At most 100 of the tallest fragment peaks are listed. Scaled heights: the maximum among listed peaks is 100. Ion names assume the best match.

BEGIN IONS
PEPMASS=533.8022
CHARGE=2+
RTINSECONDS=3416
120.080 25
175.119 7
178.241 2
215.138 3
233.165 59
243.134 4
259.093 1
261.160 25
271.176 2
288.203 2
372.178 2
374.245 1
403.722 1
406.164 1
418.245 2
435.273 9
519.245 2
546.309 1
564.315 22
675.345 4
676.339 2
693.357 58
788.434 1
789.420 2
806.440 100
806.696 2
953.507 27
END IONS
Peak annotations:
- 175.119: y1 +R
- 288.203: y2 +L
- 435.273: y3 +F
- 564.315: y4 +E
- 693.357: y5 +E
- 806.440: y6 +I
- 403.722: y6(2+)
- 953.507: y7 +F
- 261.160: b2 +LF
- 374.245: b3 +I
- 271.176: y2-NH3
- 418.245: y3-NH3
- 546.309: y4-H2O
- 675.345: y5-H2O
- 788.434: y6-H2O
- 789.420: y6-NH3
- 233.165: a2
- 215.138: int. IE-CO
- 243.134: int. IE
- 259.093: int. EE
- 372.178: int. IEE
- 406.164: int. EEF
- 519.245: int. FIEE
- 120.080: imm F
Likeliest peptide: LFIEEFLR, firm, 99%
Mods: none; Error: +3.7 ppm; Intensity explained: 98%; Bonds covered: 7 of 7; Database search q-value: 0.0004; From protein: Uncharacterized protein (I4F81_002140, A0ACC3BNJ6); Protein positions: 160-167

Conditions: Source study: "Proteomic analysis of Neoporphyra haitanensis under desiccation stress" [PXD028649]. This one is from Pyropia haitanensis. Freeze-dried thalli lysed in SDT buffer, acetone-precipitated, trypsin-digested, desalted; peptides fractionated and analysed by nano-LC (Easy-nLC 1200, PepMap C18) MS/MS on an Orbitrap Fusion Lumos; label-free quantification. Sample conditions: material: thalli; treatment: desiccation to 5% relative water content. The peptides result from digestion with trypsin. Recorded with HCD fragmentation (instrument: Orbitrap Fusion Lumos).